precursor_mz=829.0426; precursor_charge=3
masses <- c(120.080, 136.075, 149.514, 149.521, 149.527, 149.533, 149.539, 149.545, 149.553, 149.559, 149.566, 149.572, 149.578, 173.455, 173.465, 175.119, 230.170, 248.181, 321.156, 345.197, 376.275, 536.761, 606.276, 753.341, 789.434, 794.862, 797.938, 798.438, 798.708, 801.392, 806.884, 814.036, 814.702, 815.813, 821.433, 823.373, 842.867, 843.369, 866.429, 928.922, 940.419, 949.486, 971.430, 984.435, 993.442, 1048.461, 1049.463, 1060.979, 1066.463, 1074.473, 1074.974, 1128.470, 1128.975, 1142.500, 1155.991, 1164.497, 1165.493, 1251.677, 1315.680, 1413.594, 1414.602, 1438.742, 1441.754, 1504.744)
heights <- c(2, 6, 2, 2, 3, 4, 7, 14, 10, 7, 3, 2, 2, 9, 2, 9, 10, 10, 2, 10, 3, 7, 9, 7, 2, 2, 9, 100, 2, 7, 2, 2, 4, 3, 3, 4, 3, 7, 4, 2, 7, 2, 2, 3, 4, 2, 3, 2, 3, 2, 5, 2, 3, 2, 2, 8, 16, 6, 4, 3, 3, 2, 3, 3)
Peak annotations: y1 = 175.119; y6 = 801.392; y8++ = 536.761; y15++ = 940.419; y17++ = 1048.461; b3 = 606.276; b4 = 753.341; b5 = 866.429; b10 = 1413.594; b12++ = 842.867; b16++ = 1074.473; b17++ = 1155.991; y2-NH3 = 321.156; b15-NH3++ = 984.435; precursor-NH3+++ = 823.373; imm F = 120.080; imm Y = 136.075; intact tag = 230.170; b10 isotope = 1414.602
Top hit: [TMT6plex]-C[Carbamidomethyl]TDFLC[Carbamidomethyl]SNADRDQATYYR
Match confidence: 90%
Other candidates: none
PTMs: a TMT 6/10/11-plex tag on the N-terminus, carbamidomethylation on C1 and carbamidomethylation on C6
Chemical formula: C101[13C]4H158N29[15N]O36S2
Calculated monoisotopic mass: 2484.1001 Da
Precursor mass error: +2.4 ppm
Matched intensity: 23%
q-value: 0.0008
Protein: GLIPR1-like protein 2 (GLIPR1L2, Q4G1C9)

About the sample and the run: Species sampled: Homo sapiens. The sample: material: sperm from semen; clinical group: normal. Digested with trypsin. Fragmentation by HCD; spectra measured on Orbitrap Fusion.